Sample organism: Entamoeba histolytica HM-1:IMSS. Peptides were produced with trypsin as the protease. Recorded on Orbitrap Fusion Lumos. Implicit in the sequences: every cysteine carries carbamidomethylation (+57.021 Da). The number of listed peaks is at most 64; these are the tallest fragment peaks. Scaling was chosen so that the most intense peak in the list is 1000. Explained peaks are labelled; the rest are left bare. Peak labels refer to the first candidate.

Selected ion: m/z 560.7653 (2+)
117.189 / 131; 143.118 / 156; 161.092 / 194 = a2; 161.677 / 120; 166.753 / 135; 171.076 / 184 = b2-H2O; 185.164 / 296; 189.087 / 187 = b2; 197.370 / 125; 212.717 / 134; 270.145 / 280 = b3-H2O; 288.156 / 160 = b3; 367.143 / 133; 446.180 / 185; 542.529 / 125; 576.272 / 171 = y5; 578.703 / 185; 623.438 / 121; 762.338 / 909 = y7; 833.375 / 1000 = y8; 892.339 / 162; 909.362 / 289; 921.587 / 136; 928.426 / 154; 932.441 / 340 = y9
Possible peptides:
1) STVAGENEGTR - 90%
Molecular formula: C43H73N15O20
Theoretical neutral mass: 1119.5156 Da
Precursor error: +0.4 ppm
Share of listed intensity explained: 57%
Bonds covered: 4 of 10
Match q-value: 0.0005
Source protein: EF-hand domain-containing protein (EHI_106260, B1N3J3)
Organism: Entamoeba histolytica
Stretches of unproven order: S1-T2, G5-E6, N7-R11